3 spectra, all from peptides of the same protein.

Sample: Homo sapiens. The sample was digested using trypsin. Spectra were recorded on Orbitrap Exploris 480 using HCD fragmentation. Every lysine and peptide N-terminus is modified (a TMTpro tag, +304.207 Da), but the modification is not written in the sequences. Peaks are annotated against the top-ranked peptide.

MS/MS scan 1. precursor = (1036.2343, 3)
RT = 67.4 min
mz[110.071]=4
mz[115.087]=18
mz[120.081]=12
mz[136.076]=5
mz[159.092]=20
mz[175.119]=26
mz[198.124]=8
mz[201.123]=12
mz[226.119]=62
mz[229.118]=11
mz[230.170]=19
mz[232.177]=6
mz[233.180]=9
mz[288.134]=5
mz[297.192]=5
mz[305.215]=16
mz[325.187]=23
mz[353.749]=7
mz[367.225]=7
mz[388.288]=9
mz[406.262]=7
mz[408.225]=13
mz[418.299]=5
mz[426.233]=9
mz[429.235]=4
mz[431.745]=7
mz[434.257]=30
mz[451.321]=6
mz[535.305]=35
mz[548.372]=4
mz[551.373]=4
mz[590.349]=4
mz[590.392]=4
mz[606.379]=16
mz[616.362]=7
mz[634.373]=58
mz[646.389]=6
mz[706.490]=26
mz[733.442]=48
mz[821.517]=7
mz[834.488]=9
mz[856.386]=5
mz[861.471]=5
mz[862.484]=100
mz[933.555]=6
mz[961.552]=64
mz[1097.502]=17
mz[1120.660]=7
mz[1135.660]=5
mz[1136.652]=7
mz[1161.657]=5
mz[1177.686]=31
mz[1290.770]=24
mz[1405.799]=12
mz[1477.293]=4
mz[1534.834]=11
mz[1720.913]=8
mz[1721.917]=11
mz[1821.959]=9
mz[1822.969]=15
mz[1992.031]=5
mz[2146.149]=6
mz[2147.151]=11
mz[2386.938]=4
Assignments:
* 175.12 = y1 +R
* 706.49 = y3 +VK
* 353.75 = y3++
* 821.52 = y4 +D
* 1120.66 = y7 +GLE
* 1177.69 = y8 +G
* 1290.77 = y9 +I
* 1405.80 = y10 +D
* 1534.83 = y11 +E
* 1720.91 = y12 +W
* 1821.96 = y13 +T
* 2146.15 = y16 +PQV
* 434.26 = b1 +E
* 535.31 = b2 +T
* 634.37 = b3 +V
* 733.44 = b4 +V
* 862.48 = b5 +E
* 961.55 = b6 +V
* 590.39 = y2-NH3
* 616.36 = b3-H2O
* 406.26 = a1
* 606.38 = a3
* 834.49 = a5
* 933.56 = a6
* 198.12 = PQ-CO internal
* 201.12 = TV internal
* 226.12 = PQ internal
* 229.12 = VE internal
* 288.13 = TW internal
* 325.19 = VPQ internal
* 426.23 = PQVT internal
* 429.24 = TVVE internal
* 159.09 = imm(W)
* 305.22 = tag ion
* 1721.92 = y12 isotope
* 1822.97 = y13 isotope
* 2147.15 = y16 isotope
Assignment: ETVVEVPQVTWEDIGGLEDVKR
Confidence: high

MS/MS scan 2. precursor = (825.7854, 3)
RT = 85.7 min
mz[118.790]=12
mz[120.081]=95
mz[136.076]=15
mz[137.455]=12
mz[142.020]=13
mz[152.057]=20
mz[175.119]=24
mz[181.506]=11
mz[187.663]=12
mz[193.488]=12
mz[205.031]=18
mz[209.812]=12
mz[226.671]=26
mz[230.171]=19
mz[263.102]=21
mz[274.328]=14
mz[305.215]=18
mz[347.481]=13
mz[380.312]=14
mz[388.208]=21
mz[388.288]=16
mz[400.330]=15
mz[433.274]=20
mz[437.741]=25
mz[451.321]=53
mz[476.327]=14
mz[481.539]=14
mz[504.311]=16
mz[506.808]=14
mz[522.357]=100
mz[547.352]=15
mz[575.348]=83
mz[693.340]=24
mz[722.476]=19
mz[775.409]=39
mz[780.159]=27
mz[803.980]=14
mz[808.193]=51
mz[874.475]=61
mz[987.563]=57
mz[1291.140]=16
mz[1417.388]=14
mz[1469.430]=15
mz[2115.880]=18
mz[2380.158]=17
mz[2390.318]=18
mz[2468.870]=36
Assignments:
* 451.32 = y1 +K
* 522.36 = y2 +A
* 722.48 = y4 +SI
* 433.27 = b1 +Q
* 504.31 = b2 +A
* 575.35 = b3 +A
* 775.41 = b5 +PC
* 874.48 = b6 +V
* 987.56 = b7 +L
* 547.35 = a3
* 263.10 = FD internal
* 120.08 = imm(F)
* 305.22 = tag ion
Assignment: QAAPCVLFFDELDSIAK
Confidence: high

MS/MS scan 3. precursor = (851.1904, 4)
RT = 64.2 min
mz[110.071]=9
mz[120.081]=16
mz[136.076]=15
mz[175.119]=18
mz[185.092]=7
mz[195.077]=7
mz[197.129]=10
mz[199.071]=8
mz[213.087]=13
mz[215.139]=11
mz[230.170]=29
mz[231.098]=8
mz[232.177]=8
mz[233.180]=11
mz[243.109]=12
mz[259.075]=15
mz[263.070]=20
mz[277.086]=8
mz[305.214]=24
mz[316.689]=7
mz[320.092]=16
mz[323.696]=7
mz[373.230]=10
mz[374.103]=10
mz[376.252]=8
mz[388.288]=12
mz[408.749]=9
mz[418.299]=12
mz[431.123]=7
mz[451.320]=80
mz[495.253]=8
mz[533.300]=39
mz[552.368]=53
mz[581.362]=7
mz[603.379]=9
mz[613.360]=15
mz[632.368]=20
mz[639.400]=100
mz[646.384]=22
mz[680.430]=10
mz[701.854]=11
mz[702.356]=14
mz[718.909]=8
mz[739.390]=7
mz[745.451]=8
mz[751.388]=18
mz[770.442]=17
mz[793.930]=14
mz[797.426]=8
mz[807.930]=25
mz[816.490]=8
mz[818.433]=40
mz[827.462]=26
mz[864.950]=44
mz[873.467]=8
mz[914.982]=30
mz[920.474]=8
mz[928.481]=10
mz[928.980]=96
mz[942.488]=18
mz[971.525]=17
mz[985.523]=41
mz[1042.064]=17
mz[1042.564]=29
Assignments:
* 451.32 = y1 +K
* 552.37 = y2 +T
* 639.40 = y3 +S
* 770.44 = y4 +M
* 827.46 = y5 +G
* 942.49 = y6 +D
* 533.30 = b3 +GGN
* 646.38 = b4 +I
* 818.43 = b6 +GD
* 701.85 = b13++
* 751.39 = b14++ +V
* 807.93 = b15++ +I
* 864.95 = b16++ +N
* 928.98 = b17++ +Q
* 985.52 = b18++ +I
* 1042.06 = b19++ +L
* 920.47 = b17-NH3++
* 197.13 = LT-H2O internal
* 213.09 = TE-H2O internal
* 215.14 = LT internal
* 231.10 = TE internal
* 243.11 = NQ internal
* 259.08 = EM(+15.99)-H2O internal
* 263.07 = M(+15.99)D internal
* 277.09 = EM(+15.99) internal
* 320.09 = M(+15.99)DG internal
* 305.21 = tag ion
* 702.36 = b13++ isotope
* 1042.56 = b19++ isotope
Assignment: GGNIGDGGGAADRVINQILTEM(+15.99)DGMSTK
Confidence: high

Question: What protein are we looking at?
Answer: Transitional endoplasmic reticulum ATPase (VCP, P55072).

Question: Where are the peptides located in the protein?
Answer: ETVVEVPQVTWEDIGGLEDVKR (466-487), QAAPCVLFFDELDSIAK (568-584), GGNIGDGGGAADRVINQILTEMDGMSTK (587-614).

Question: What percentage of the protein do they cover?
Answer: The sequence coverage is 67 of 806 residues, equal to 8%.